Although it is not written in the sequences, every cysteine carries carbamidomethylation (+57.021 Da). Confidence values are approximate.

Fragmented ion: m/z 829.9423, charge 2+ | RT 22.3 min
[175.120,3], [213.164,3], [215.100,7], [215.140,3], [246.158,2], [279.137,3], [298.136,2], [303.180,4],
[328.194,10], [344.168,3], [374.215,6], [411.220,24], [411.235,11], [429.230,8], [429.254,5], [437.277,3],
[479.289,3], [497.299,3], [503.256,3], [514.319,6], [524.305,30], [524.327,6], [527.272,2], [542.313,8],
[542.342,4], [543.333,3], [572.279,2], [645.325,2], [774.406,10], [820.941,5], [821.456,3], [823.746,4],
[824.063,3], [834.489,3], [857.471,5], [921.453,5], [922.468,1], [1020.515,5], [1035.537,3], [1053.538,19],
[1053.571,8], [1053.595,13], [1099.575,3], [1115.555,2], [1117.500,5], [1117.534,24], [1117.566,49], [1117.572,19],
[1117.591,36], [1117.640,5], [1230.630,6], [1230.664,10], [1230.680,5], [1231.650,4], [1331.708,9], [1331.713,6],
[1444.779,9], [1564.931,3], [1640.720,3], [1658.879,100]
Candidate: DVLTLPVM(ox)GTIEAGAR
ID confidence: 0.99
Alternatives: none found
Calculated mass: 1657.8709 Da
Error: -0.5 ppm
Assigned peaks: 175.120 y1 | 246.158 y2 | 303.180 y3 | 374.215 y4 | 503.256 y5 | 774.406 y8 | 921.453 y9 | 1020.515 y10 | 1117.566 y11 | 1230.664 y12 | 1331.708 y13 | 1444.779 y14 | 215.100 b2 | 429.230 b4 | 542.313 b5 | 1053.571 y11-CH4SO | 1099.575 y11-H2O | 411.220 b4-H2O | 524.305 b5-H2O | 820.941 precursor-H2O++ | 1658.879 precursor

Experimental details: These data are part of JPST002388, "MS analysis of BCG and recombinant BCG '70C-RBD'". Sample details: organism: Mycobacterium bovis BCG; medium: Sauton medium; extract: SDS-PAGE gel band, in-gel trypsin digest. The proteins were cleaved with trypsin. The instrument in this experiment was TripleTOF 5600.